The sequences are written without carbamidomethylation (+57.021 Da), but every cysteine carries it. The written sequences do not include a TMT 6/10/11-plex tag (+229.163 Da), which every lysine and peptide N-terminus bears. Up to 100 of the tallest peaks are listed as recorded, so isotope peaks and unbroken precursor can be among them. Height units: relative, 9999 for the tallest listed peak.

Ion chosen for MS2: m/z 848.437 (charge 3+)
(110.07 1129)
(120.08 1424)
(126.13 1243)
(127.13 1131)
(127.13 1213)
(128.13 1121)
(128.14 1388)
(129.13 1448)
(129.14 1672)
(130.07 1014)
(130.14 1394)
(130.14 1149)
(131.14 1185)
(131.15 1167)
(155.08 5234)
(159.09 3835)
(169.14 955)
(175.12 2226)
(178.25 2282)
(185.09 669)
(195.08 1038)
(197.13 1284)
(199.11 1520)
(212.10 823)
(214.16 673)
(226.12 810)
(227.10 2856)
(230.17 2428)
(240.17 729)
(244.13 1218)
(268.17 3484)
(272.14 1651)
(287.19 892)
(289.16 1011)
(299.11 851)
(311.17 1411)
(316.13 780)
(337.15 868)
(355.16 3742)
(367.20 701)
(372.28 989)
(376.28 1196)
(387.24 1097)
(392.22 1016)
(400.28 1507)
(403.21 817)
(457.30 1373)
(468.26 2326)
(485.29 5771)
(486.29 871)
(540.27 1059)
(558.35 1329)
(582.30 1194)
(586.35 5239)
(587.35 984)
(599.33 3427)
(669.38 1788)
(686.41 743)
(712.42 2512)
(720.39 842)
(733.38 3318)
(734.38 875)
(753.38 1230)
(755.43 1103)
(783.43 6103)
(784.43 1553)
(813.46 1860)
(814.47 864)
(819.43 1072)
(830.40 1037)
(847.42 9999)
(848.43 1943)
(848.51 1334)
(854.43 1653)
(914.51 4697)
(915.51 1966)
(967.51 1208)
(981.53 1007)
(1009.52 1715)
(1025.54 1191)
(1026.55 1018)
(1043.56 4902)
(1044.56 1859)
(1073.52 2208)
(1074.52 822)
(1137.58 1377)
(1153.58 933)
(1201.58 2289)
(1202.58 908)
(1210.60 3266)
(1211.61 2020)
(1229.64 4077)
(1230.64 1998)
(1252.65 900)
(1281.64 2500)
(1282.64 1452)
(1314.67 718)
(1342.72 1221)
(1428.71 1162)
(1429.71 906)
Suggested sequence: GLGEM[Oxidation]NPEQLWETTLNPVNR (prob. 0.99)
Mods: oxidation on M5
Explained intensity: 66%
Cleavages seen: 16 of 19
From protein: DNA topoisomerase (ATP-hydrolyzing) (Dhaf_2676, B8FW90)
Taxon: Desulfitobacterium hafniense
Precursor neutral mass: 2542.289 Da
Residues the ladder does not order: N6-E8, P17-V18
Peak identities: 126.13 reporter, 127.13 reporter, 127.13 reporter, 128.13 reporter, 128.14 reporter, 129.13 reporter, 129.14 reporter, 130.14 reporter, 130.14 reporter, 131.14 reporter, 131.15 reporter, 159.09 immonium W, 169.14 internal-PV-CO, 175.12 y1, 197.13 internal-PV, 199.11 internal-PE-CO, 212.10 internal-NP, 227.10 internal-PE, 230.17 tag ion, 272.14 y2-NH3, 287.19 b1, 289.16 y2, 311.17 internal-NPV, 316.13 internal-WE, 337.15 internal-PEQ-H2O, 355.16 internal-PEQ, 372.28 a2, 400.28 b2, 457.30 b3, 468.26 y4-NH3, 485.29 y4, 486.29 y4 isotope, 558.35 a4, 582.30 y5-NH3, 586.35 b4, 587.35 b4 isotope, 599.33 y5, 669.38 b5-CH4SO, 712.42 y6, 733.38 b5, 734.38 b5 isotope, 783.43 b6-CH4SO, 784.43 b6-CH4SO isotope, 813.46 y7, 814.47 y7 isotope, 830.40 b6-NH3, 914.51 y8, 915.51 y8 isotope, 1009.52 b8-CH4SO, 1025.54 y9-H2O, 1026.55 y9-H2O isotope, 1043.56 y9, 1044.56 y9 isotope, 1073.52 b8, 1074.52 b8 isotope, 1137.58 b9-CH4SO, 1201.58 b9, 1202.58 b9 isotope, 1229.64 y10, 1230.64 y10 isotope, 1314.67 b10, 1342.72 y11

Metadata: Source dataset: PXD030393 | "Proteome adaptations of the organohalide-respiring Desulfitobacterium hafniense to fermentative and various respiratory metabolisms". Sample origin: Desulfitobacterium hafniense DCB-2. Sample conditions: strain: DCB-2; material: cells; extract: OFF-Gel peptide fraction; fraction: 01. The protease here was trypsin. The mass spectrometer used was Orbitrap Fusion Lumos, with HCD as the fragmentation method.